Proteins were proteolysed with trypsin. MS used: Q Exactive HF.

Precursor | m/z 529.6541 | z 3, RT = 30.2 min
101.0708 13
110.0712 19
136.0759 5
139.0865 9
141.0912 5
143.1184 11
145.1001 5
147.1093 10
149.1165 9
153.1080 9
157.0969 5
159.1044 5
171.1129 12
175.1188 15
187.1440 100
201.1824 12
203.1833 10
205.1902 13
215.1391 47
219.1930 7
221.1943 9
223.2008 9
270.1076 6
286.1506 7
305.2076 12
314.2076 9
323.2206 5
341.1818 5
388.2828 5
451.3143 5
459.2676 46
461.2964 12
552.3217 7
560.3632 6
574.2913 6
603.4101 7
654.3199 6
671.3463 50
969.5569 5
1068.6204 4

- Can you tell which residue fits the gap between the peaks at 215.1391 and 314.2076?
  With a residue mass of 99.0684, valine (V) matches the gap of 99.0685.

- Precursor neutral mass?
  With 1.00728 as the proton mass, (m/z − 1.00728) × 3 = 1585.940 Da.

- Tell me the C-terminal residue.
  Arginine, written R.

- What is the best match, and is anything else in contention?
  1. TLVAVK(itraq8)PDGVQR 0.99

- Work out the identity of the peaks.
  * 187.14 = a2+
* 671.35 = y6+
* 215.14 = b2+
* 459.27 = y4+
* 175.12 = y1+
* 101.07 = immonium Q
* 171.11 = int(VA)
* 143.12 = int(VA-CO)
* 314.21 = b3+
* 286.15 = y2-NH3+
* 552.32 = y7++
* 603.41 = int(AVK(itraq8))
* 654.32 = y6-NH3+
* 574.29 = y5+
* 270.11 = int(PDG)
* 157.10 = int(GV)

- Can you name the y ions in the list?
  y1, y4, y5, y6 and y7.